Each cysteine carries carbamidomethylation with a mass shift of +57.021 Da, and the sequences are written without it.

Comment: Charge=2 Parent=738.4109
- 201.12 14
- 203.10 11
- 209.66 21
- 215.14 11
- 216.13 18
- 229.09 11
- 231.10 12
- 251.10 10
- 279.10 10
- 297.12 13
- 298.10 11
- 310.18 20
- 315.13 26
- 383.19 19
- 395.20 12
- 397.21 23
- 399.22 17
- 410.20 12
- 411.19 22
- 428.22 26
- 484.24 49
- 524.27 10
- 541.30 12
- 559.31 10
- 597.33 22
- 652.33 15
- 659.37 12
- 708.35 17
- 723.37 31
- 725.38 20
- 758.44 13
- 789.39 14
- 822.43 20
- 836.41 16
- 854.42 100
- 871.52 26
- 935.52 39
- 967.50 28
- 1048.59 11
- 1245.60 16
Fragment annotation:
297.12 b3-H2O
298.10 b3-NH3
315.13 b3
395.20 y3
410.20 b4-H2O
411.19 b4-NH3
428.22 b4
524.27 b5-NH3
541.30 b5
652.33 y6
659.37 y7-CH4SO
723.37 y7
758.44 y8-CH4SO
822.43 y8
871.52 y9-CH4SO
935.52 y9
1048.59 y10
Candidate: QADLILVAGTVTM[+15.9949]K
ID confidence: probable
Modified residues: oxidation on M13
Chemical formula: C64H114N16O21S
Calculated mass: 1474.8065 Da
Observed mass: 1474.807 Da

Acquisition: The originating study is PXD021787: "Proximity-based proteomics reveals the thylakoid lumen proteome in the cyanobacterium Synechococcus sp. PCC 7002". Species listed for the study: Synechococcus sp. and Picosynechococcus sp. PCC 7002. APEX2 proximity labelling was used to map the thylakoid lumen proteome of the cyanobacterium Synechococcus sp. PCC 7002. Biotinylated proteins from cells expressing lumen-targeted PsbU-APEX2 were compared with those from cells expressing cytoplasmic GFP-APEX2 (two independent samples each) by label-free proteomics. In vivo biotin-phenol/H2O2 labelling, bead-beating lysis in RIPA buffer, streptavidin bead enrichment, on-bead trypsin digestion, STAGE-tip desalting; nanoLC on BEH C18 with a 160 min gradient, Q Exactive HF-X top-12 DDA; MaxQuant LFQ. Conditions of this sample: strain: PCC 7002; material: cells; medium: A+ medium, 37 °C, continuous light; treatment: biotin-phenol 2.5 mM 30 min then H2O2 10 mM 1 min (APEX2 labelling); extract: streptavidin enrichment of biotinylated proteins, on-bead trypsin digest. enzyme=trypsin. Mass spectrometer: Q Exactive HF-X. The peak lists were processed by MaxQuant, which moves fragments of known charge to their 1+ m/z.